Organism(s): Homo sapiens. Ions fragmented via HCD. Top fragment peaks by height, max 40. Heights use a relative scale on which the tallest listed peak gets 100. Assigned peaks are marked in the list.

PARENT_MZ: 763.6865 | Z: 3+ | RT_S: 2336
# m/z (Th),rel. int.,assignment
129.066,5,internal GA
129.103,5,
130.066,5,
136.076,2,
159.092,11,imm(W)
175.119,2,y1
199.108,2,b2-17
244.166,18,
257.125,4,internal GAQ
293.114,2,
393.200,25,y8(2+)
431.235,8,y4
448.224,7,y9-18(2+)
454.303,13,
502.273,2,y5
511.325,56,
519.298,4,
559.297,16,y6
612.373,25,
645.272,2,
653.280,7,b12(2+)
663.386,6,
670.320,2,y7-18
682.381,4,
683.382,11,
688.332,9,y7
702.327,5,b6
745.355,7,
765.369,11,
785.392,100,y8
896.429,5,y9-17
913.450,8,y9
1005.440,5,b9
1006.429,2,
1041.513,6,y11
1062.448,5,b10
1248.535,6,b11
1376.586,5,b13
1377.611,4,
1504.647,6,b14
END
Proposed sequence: KSGNWESSEGWGAQPEGAGAQR (prob. 0.99)
Modifications: none | Error: +7.4 ppm | Share of listed intensity explained: 59% | Cleavages seen: 12 of 21 | From protein: Sorting nexin-9 (SNX9, Q9Y5X1) | Protein positions: 115-136 | Species: Homo sapiens | Neutral mass: 2288.038 Da